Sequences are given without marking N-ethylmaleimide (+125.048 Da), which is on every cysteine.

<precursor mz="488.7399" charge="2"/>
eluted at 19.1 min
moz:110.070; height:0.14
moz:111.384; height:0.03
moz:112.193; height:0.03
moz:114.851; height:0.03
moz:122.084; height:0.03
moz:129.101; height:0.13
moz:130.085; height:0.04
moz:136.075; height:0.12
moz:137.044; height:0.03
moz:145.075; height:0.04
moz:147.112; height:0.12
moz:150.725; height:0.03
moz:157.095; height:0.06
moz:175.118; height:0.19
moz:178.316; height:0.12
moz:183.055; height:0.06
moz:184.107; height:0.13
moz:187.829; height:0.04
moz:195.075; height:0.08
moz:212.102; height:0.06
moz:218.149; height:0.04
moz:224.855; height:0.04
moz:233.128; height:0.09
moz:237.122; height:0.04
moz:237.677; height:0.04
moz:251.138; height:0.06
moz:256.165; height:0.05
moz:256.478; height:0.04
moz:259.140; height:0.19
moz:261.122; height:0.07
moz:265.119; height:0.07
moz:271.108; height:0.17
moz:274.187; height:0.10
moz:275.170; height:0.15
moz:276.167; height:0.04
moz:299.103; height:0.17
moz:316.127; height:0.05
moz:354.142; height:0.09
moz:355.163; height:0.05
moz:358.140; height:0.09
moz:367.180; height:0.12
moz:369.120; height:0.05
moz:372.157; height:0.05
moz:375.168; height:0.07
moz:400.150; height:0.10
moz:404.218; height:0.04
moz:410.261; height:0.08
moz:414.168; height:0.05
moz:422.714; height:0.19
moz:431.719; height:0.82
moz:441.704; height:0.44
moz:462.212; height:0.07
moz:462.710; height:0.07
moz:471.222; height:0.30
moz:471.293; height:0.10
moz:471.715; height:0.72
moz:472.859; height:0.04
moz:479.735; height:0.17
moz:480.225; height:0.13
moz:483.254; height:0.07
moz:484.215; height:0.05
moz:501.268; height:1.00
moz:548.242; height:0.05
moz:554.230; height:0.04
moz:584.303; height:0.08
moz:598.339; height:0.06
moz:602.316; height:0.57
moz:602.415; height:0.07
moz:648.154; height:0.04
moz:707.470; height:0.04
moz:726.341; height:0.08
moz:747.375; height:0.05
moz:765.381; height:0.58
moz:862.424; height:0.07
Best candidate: NPYTPEGAK
Reliability: 0.99
Formula: C43H65N11O15
Theoretical neutral mass: 975.4662 Da
Mass error: -0.9 ppm
Matched intensity: 54%
Bonds covered: 8 of 8
Marked peaks:
147.112	y1
218.149	y2
275.170	y3
404.218	y4
501.268	y5
251.138	y5(2+)
602.316	y6
765.381	y7
862.424	y8
431.719	y8(2+)
212.102	b2
375.168	b3
129.101	y1-H2O
130.085	y1-NH3
483.254	y5-H2O
584.303	y6-H2O
747.375	y7-H2O
422.714	y8-H2O(2+)
195.075	b2-NH3
358.140	b3-NH3
184.107	a2
479.735	parent-H2O(2+)
480.225	parent-NH3(2+)
233.128	internal PY-CO
237.122	internal YT-CO
261.122	internal PY
265.119	internal YT
355.163	internal PEGA
136.075	immonium Y

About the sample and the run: Species in the dataset: Yarrowia lipolytica and Rhodotorula toruloides. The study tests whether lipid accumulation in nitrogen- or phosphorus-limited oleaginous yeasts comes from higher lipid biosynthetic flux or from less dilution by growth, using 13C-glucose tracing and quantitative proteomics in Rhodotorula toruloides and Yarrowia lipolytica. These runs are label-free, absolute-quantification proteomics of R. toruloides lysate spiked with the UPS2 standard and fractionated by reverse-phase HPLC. Sample conditions: strain: IFO0880; material: cells; method: label-free data-dependent acquisition, Orbitrap Fusion Lumos. For digestion, trypsin was used. For these spectra the fragmentation method was HCD.